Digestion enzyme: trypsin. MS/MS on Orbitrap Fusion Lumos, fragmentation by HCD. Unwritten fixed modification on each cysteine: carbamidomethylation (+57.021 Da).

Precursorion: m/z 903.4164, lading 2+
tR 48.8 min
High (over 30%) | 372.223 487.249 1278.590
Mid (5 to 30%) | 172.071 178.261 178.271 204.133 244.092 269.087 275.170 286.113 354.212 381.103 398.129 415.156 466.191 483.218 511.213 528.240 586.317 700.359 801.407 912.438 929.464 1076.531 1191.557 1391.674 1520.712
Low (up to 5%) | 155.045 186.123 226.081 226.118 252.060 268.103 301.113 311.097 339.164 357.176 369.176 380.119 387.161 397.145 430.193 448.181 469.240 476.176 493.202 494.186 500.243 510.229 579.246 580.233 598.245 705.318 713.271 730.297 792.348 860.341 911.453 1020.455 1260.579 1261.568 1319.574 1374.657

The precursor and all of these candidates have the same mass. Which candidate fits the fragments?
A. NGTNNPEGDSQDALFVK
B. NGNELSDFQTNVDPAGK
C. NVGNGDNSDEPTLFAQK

B, NGNELSDFQTNVDPAGK.

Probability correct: 99%
Peaks accounted for:
  372.22 y4
  1278.59 y12
  487.25 y5
  801.41 y8
  415.16 b4
  1391.67 y13
  1076.53 y10
  1191.56 y11
  269.09 b3-NH3
  286.11 b3
  204.13 y2
  700.36 y7
  929.46 y9
  172.07 b2
  398.13 b4-NH3
  912.44 y9-NH3
  586.32 y6
  1520.71 y14
  275.17 y3
  511.21 b5-NH3
  528.24 b5
  244.09 int. NE
  354.21 y4-H2O
  397.15 b4-H2O
  1261.57 y12-NH3
  387.16 a4
  357.18 int. NEL
  301.11 int. GNE
  469.24 y5-H2O
  1260.58 y12-H2O
  1319.57 b12
  510.23 b5-H2O
  226.08 int. NE-H2O
  598.25 b6-NH3
  860.34 b8-NH3
  500.24 a5
  339.16 int. NEL-H2O
  186.12 y2-H2O
  226.12 int. PAG
  268.10 b3-H2O
  911.45 y9-H2O
  1374.66 y13-NH3
  430.19 int. TNVD
  713.27 b7-NH3
  730.30 b7
  155.05 b2-NH3